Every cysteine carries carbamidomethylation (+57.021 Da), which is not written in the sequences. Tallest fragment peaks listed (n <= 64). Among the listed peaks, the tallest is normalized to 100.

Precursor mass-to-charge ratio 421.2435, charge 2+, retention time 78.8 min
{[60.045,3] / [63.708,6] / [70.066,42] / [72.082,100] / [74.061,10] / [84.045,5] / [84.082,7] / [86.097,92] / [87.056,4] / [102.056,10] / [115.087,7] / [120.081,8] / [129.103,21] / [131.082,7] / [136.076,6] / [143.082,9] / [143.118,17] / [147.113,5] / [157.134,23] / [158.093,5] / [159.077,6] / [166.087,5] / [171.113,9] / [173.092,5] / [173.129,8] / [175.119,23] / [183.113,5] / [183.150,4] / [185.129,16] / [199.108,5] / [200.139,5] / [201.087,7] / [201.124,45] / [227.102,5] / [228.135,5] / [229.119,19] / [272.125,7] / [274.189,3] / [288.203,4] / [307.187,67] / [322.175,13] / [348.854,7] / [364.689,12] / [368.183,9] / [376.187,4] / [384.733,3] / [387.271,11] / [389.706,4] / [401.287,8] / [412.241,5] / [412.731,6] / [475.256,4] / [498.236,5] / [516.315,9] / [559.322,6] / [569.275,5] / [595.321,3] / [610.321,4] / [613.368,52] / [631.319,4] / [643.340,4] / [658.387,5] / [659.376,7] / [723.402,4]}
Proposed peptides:
* VEPELVR (fairly high, 90%)
Elemental formula: C37H64N10O12; Calculated monoisotopic mass: 840.4705 Da; Matched intensity: 61%; Backbone bonds with an ion: 5 of 6; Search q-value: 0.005; Neutral mass: 840.472 Da; Order taken from the database: V1-E2
Peak identities:
72.082	V immonium
86.097	L/I immonium
307.187	y5^2
613.368	y5
201.124	a2
70.066	P immonium
175.119	y1
229.119	b2
387.271	y3
102.056	E immonium
516.315	y4
412.731	prec-NH3^2
199.108	int EP-CO
84.045	E-H2O immonium
227.102	int EP
412.241	prec-H2O^2
158.093	y1-NH3
274.189	y2

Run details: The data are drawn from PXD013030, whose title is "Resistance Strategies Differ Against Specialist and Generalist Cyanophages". Sample conditions: organism: Synechococcus; treatment: cyanophage infection. Enzyme: trypsin. Acquisition: HCD on Q Exactive.